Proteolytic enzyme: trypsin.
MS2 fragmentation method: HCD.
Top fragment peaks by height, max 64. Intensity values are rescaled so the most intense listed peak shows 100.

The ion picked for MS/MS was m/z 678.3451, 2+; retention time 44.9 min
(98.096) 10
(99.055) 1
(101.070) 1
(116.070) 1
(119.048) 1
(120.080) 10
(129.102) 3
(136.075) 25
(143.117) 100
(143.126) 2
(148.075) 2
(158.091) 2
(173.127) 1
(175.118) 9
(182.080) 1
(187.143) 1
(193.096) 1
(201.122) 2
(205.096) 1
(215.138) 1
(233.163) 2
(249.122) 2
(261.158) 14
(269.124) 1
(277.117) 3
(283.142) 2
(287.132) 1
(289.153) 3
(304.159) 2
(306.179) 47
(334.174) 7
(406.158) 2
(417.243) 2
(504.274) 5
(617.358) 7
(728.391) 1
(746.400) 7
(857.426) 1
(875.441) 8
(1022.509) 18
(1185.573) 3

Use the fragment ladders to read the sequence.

Converting the precursor at m/z 678.3451 (2+) to neutral mass gives 1354.676 Da.

Starting from water plus a proton (19.018), the y series reads from the C-terminus:
y1 175.118: +156.100 = R
y2 304.159: +129.041 = E
y3 417.243: +113.084 = L/I
y4 504.274: +87.031 = S
y5 617.358: +113.084 = L/I
y6 746.400: +129.042 = E
y7 875.441: +129.041 = E
y8 1022.509: +147.068 = F
y9 1185.573: +163.064 = Y
MH+ exceeds the last y ion by 170.11, corresponding to L/I with the terminal +57.02

With a calculated mass of 1354.677 Da, (cam)-LYFEELSLER is the matched peptide. The mass differences alone cannot distinguish L from I.

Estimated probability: 90%
Labelled peaks: imm(F) 120.080; imm(Y) 136.075; a1 143.117; y1-NH3 158.091; internal-LS-CO 173.127; y1 175.118; internal-LS 201.122; internal-FE-CO 249.122; internal-FE 277.117; y2-NH3 287.132; y2 304.159; a2 306.179; b2 334.174; internal-FEE 406.158; y3 417.243; y4 504.274; y5 617.358; y6-H2O 728.391; y6 746.400; y7-H2O 857.426; y7 875.441; y8 1022.509; y9 1185.573